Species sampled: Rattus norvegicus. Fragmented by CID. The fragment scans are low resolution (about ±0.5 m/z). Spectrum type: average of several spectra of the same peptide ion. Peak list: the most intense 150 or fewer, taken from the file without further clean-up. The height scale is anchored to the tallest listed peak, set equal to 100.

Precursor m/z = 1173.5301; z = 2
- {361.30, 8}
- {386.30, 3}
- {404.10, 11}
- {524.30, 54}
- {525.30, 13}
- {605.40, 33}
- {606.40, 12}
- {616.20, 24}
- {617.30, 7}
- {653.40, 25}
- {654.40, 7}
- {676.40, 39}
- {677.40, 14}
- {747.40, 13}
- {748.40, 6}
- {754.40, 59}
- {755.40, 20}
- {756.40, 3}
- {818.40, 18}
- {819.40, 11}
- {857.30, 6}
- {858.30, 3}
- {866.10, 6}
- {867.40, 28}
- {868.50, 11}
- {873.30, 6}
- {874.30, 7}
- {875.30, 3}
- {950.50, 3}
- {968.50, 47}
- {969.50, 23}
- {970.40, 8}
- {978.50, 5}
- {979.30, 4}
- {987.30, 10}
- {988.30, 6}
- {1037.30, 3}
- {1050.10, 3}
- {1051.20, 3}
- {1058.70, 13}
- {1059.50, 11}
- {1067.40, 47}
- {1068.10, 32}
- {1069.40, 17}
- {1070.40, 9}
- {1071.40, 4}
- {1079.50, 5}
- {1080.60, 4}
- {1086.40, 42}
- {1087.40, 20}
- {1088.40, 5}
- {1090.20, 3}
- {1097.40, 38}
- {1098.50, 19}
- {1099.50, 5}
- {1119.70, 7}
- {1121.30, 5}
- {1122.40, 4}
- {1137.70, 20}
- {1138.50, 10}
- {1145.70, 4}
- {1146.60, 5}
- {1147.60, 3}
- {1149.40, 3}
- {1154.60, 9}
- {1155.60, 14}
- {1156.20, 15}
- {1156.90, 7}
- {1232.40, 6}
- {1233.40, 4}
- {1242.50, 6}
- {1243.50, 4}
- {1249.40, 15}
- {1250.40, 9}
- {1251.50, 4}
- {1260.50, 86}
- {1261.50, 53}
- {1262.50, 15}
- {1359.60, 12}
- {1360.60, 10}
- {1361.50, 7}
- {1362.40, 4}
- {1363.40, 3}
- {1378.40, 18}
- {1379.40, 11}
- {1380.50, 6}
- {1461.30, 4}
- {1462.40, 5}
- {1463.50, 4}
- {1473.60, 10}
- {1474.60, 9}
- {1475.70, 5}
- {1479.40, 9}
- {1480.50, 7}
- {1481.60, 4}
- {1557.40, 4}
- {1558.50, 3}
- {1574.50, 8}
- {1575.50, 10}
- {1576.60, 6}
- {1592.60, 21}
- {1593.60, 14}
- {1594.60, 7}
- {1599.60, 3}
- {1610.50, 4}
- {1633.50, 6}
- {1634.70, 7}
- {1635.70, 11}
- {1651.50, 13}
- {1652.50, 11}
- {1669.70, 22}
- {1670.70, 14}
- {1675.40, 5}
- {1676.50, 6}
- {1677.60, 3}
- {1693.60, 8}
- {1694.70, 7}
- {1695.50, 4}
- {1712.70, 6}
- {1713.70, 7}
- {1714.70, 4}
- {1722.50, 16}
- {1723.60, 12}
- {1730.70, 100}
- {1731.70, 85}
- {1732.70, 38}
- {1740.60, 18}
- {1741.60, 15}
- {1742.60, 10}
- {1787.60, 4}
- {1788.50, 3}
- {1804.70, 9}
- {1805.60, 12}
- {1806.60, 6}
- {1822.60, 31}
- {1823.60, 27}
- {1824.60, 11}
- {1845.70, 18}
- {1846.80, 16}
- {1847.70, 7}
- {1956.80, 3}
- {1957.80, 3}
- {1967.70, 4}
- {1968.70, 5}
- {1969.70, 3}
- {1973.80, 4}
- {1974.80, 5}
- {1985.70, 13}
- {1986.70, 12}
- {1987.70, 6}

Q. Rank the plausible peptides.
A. LVC[+57.0215]QDPC[+57.0215]NVYETLTEYWR
Probability correct: 99%

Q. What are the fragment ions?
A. 1730.70 [y13]; 1260.50 [y9]; 1731.70 [y13 iso1]; 754.40 [y5]; 524.30 [y3]; 1261.50 [y9 iso1]; 968.50 [y7]; 1067.40 [y16²⁺]; 1086.40 [b9]; 1097.40 [y8]; 1822.60 [b15]; 867.40 [y6]; 1823.60 [b15 iso1]; 616.20 [b5]; 969.50 [y7 iso1]; 1592.60 [b13]; 1087.40 [b9 iso1]; 755.40 [y5 iso1]; 1098.50 [y8 iso1]; 1378.40 [b11]; 1845.70 [y14]; 1069.40 [b9-NH3]; 1846.80 [y14 iso1]; 1249.40 [b10]; 1593.60 [b13 iso1]; 525.30 [y3 iso1]; 1985.70 [b16]; 1986.70 [b16 iso1]; 1359.60 [y10]; 868.50 [y6 iso1]; 1379.40 [b11 iso1]; 1473.60 [y11]; 1360.60 [y10 iso1]; 987.30 [b8]; 1804.70 [b15-H2O]; 1070.40 [b9-NH3 iso1]; 1250.40 [b10 iso1]; 1474.60 [y11 iso1]; 1693.60 [b14]; 1694.70 [b14 iso1]; 617.30 [b5 iso1]; 1712.70 [y13-H2O]; 1232.40 [b10-NH3]; 873.30 [b7]; 1242.50 [y9-H2O]; 988.30 [b8 iso1]; 1079.50 [y8-H2O]; 1974.80 [y15 iso1]; 1973.80 [y15]; 1080.60 [y8-H2O iso1]; 1967.70 [b16-H2O]; 1233.40 [b10-NH3 iso1]; 950.50 [y7-H2O]; 1956.80 [y15-NH3]